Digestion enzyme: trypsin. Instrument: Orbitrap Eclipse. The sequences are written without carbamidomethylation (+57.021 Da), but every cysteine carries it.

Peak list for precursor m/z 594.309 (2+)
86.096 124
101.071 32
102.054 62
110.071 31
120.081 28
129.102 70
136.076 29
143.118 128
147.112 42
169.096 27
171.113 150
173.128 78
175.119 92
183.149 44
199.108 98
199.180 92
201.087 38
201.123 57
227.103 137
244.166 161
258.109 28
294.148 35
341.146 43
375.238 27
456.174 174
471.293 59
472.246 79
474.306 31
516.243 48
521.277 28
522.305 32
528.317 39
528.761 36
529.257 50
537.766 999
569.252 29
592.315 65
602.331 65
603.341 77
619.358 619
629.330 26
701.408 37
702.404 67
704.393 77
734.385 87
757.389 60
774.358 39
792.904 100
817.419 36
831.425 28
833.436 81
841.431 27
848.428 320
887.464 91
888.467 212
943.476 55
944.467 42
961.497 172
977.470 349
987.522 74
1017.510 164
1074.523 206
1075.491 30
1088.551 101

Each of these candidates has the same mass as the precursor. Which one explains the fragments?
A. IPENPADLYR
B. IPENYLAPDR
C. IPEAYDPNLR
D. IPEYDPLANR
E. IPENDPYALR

Best fit: E
Counting the matched b and y ions gives 6 for A, 6 for B, 5 for C, 5 for D and 9 for E.

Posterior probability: 99%
Explained peaks:
86.096 imm(L/I)
102.054 imm(E)
136.076 imm(Y)
175.119 y1
183.149 a2
199.108 int PE-CO
227.103 int PE
341.146 int PEN
456.174 int PEND
522.305 y4
528.761 y9-H2O^2
529.257 y9-NH3^2
537.766 y9^2
569.252 b5
602.331 y5-NH3
619.358 y5
734.385 y6
848.428 y7
977.470 y8
1074.523 y9
Probably co-isolated: KNDGTISTEELAQVM[+15.9949]K [z=3] - y1 147.112, y2 294.148, b5 516.243, y4 521.277, y5 592.315, b6 629.330, b10 1075.491